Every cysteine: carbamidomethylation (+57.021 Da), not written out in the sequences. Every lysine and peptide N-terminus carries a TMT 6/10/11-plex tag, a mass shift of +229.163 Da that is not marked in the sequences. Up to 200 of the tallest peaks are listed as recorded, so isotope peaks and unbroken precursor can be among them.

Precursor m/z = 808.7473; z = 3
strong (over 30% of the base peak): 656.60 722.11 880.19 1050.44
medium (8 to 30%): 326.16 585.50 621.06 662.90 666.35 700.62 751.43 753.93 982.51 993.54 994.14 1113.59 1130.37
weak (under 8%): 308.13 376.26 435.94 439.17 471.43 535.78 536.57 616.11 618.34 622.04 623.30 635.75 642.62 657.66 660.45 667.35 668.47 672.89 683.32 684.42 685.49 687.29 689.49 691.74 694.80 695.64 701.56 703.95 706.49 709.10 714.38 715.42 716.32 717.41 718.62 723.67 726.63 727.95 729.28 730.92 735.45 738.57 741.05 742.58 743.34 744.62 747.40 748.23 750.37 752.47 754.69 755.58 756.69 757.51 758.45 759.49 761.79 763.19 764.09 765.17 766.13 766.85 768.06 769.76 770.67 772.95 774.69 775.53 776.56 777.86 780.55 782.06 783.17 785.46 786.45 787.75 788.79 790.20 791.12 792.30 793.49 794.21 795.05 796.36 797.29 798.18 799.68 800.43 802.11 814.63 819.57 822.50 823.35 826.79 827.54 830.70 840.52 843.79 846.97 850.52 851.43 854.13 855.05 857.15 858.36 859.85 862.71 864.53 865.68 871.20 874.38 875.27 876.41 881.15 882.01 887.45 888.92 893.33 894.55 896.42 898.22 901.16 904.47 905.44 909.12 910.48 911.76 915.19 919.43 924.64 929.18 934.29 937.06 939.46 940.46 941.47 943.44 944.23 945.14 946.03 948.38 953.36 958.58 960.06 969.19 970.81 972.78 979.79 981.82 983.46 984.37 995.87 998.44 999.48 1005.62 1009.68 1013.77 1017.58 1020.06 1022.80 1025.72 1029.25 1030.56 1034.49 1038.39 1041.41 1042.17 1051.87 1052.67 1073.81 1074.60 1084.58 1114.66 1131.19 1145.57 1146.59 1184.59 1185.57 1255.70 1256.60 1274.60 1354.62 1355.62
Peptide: RIEEIAEVAAMCGVNIICF
Confidence: 0.99
Calculated monoisotopic mass: 2423.2214 Da; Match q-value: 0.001; Source protein: Beta-ureidopropionase (Upb1, Q03248); Position in protein: 99-117; Protein's organism: Rattus norvegicus; Observed mass: 2423.220 Da; Order not fixed by the main ion series: R1-E7, G13-V14, N15-I16
Annotation:
ion	m/z
y2	326.16
y3	439.17
b8(2+)	585.50
b9(2+)	621.06
b10(2+)	656.60
y5	666.35
y5 iso1	667.35
b11(2+)	722.11
y7	822.50
b14(2+)	880.19
y8	982.51
y8 iso1	983.46
b16(2+)	993.54
b17(2+)	1050.44
y9	1113.59
y9 iso1	1114.66
b18(2+)	1130.37
y10	1184.59
y10 iso1	1185.57
y11	1255.70
y11 iso1	1256.60
y12	1354.62
y12 iso1	1355.62

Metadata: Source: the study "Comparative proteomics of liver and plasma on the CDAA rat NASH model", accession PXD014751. Sample species: Rattus norvegicus. Sample details: strain: Han Wistar (RjHan:WI); time: 12 weeks on diet; diet: CDAA and CSAA animals mixed in one TMT plex. Digest: trypsin. The instrument was Orbitrap Fusion Lumos, and the fragmentation method was CID. Fragment tolerance: 0.5 m/z.